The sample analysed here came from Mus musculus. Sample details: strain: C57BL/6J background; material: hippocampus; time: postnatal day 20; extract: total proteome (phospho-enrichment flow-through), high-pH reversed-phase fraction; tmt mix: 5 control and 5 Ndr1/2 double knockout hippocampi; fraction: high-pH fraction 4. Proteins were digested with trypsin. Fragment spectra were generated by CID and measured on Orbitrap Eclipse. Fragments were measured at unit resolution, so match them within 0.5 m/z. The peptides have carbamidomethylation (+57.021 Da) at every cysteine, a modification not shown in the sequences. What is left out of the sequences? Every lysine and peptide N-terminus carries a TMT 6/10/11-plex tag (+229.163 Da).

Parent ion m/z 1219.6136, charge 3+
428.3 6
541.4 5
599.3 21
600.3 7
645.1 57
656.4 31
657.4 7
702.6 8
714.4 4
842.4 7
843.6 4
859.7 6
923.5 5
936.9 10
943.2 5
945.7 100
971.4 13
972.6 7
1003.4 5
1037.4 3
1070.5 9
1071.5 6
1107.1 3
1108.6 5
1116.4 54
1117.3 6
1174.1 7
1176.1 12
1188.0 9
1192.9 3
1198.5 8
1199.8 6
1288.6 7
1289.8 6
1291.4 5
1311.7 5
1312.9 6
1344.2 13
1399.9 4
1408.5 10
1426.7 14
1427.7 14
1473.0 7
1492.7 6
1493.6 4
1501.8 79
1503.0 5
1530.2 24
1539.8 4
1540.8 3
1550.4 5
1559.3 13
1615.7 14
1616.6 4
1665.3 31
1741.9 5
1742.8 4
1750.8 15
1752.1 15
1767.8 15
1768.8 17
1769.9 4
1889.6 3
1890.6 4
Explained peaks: 945.7 is y16++, 645.1 is y10++, 1116.4 is y19++, 656.4 is b4+, 1530.2 is b26++, 599.3 is y4+, 1768.8 is b14+ isotope, 1767.8 is b14+, 1750.8 is b14-NH3+, 1615.7 is y28++, 1427.7 is b11+ isotope, 1426.7 is b11+, 1344.2 is y23++, 971.4 is b7+, 1176.1 is b20-H2O++, 936.9 is y16-NH3++ or y16-H2O++, 1408.5 is y24++, 1070.5 is b8+, 1198.5 is b9+, 842.4 is b6+, 1288.6 is y10+, 657.4 is b4+ isotope, 600.3 is y4+ isotope, 428.3 is b2+, 1071.5 is b8+ isotope, 1289.8 is y10+ isotope, 1108.6 is y9-NH3+, 541.4 is b3+, 1311.7 is b10+, 1741.9 is b29++, 1003.4 is y17++, 714.4 is y5+, 1539.8 is b12+, 1037.4 is y8-NH3+, 1540.8 is b12+ isotope, 1107.1 is y19-H2O++
Assignment: VVLDGEEVQIDILDTAGQEDYAAIRDNYFR
Match confidence: secure
Elemental formula: C158[13C]4H251N40[15N]O55 | Calculated mass: 3655.8209 Da | Error: -0.5 ppm | Intensity explained: 67% | Cleavages seen: 16 of 29 | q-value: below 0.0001 | Precursor neutral mass: 3655.819 Da